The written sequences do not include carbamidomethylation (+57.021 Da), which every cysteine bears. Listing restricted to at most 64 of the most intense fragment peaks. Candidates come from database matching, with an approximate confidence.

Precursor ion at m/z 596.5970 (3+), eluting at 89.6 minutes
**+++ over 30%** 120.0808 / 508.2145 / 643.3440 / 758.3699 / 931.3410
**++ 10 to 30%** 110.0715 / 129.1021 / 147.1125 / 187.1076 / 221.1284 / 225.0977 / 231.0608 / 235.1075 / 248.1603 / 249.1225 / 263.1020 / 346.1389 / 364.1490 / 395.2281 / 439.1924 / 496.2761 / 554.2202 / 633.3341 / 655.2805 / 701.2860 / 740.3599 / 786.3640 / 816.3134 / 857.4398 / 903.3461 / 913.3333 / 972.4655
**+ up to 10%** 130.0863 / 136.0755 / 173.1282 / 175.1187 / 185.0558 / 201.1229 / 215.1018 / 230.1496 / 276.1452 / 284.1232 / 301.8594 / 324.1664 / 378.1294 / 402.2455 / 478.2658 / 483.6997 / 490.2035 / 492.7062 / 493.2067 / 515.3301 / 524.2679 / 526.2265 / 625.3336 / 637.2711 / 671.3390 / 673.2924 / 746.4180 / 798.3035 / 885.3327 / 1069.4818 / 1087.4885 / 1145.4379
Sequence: HSVDS(+27.99)FDDVDFTFTK
Estimated confidence: 80%
Runners-up: other 20%
Precursor neutral mass: 1786.769 Da
Fragment annotation: y1 at 147.1125, y2 at 248.1603, y3 at 395.2281, y4 at 496.2761, y5 at 643.3440, y6 at 758.3699, y7 at 857.4398, y8 at 972.4655, y9 at 1087.4885, b2 at 225.0977, b3 at 324.1664, b4 at 439.1924, b5 at 554.2202, b6 at 701.2860, b7 at 816.3134, b8 at 931.3410, b10 at 1145.4379, y1-H2O at 129.1021, y1-NH3 at 130.0863, y2-H2O at 230.1496, y4-H2O at 478.2658, y5-H2O at 625.3336, y6-H2O at 740.3599, y9-H2O at 1069.4818, b7-H2O at 798.3035, b8-H2O at 913.3333, a5 at 526.2265, a6 at 673.2924, a8 at 903.3461, int SV at 187.1076, int VD at 215.1018, int FT-CO at 221.1284, int DS(+27.99) at 231.0608, int S(+27.99)F-CO at 235.1075, int FT at 249.1225, int S(+27.99)F at 263.1020, int DFT-H2O at 346.1389, int DFT at 364.1490, int DS(+27.99)F at 378.1294, H immonium at 110.0715, F immonium at 120.0808

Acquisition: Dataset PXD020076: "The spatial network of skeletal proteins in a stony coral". The sample was obtained from Stylophora pistillata. Conditions of this sample: material: skeleton (cleaned skeletal powder); treatment: BS3 cross-linking; extract: EDTA-soluble skeletal organic matrix. Digestion: trypsin. Instrument | Q Exactive HF.